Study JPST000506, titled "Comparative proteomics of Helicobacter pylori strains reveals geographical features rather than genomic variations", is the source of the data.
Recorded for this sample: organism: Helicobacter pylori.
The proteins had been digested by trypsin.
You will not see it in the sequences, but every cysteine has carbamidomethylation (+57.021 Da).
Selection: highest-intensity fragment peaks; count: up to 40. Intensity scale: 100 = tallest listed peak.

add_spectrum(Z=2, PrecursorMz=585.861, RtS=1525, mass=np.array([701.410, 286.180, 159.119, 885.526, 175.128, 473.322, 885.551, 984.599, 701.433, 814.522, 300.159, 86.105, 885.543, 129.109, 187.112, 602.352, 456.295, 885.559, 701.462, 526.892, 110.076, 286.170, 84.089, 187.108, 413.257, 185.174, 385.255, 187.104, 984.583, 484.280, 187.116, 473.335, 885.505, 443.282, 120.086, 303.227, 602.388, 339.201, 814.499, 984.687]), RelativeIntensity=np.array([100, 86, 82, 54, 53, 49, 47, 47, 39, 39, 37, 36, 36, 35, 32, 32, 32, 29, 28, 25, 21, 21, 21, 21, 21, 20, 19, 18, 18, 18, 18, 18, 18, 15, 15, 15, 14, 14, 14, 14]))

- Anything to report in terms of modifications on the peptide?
  None to report.

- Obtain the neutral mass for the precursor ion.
  1169.707 Da [(m/z − 1.00728) × 2].

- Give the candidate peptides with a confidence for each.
  SVVAIVEAVKR, probability 99%

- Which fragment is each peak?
  187.108 = b2, 286.180 = b3, 300.159 = internal VEA, 339.201 = b4-H2O, 385.255 = y3-NH3, 443.282 = y8^2, 456.295 = y4-NH3, 473.322 = y4, 602.352 = y5, 701.433 = y6, 814.522 = y7, 885.551 = y8, 984.599 = y9

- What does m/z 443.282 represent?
  Assignment for m/z 443.282: y8^2, i.e. the last 8 residues (AIVEAVKR), charge 2+.

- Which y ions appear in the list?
  y4, y5, y6, y7, y8 and y9.